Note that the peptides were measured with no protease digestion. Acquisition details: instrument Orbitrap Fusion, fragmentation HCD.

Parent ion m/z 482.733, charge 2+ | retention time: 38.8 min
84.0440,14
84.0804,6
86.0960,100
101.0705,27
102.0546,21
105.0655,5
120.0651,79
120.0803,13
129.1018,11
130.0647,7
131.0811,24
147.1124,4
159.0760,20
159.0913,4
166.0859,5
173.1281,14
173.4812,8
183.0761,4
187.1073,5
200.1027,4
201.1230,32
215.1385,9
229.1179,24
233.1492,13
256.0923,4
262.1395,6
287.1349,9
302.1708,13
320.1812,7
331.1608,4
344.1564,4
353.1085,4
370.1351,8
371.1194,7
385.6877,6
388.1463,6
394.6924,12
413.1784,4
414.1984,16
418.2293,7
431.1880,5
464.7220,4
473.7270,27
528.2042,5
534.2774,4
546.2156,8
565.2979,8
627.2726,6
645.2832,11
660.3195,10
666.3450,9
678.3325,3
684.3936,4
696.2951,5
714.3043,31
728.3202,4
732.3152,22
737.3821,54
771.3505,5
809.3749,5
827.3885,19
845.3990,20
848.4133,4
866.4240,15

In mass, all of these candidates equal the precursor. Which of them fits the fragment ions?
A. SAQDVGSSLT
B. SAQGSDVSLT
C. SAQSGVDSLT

Result: B, SAQGSDVSLT. Totals of matched b and y ions: 9 for A, 13 for B and 11 for C.

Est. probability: 99%
Explained peaks:
120.07	y1
233.15	y2
320.18	y3
534.28	y5
678.33	y7
159.08	b2
287.13	b3
344.16	b4
431.19	b5
546.22	b6
645.28	b7
732.32	b8
845.40	b9
102.05	y1-H2O
215.14	y2-H2O
302.17	y3-H2O
660.32	y7-H2O
413.18	b5-H2O
528.20	b6-H2O
627.27	b7-H2O
714.30	b8-H2O
827.39	b9-H2O
131.08	a2
473.73	prec-H2O^2+
173.13	int SL-CO
187.11	int VS
200.10	int AQ
201.12	int SL
388.15	int QGSD
84.04	immonium Q-NH3
86.10	immonium L/I
101.07	immonium Q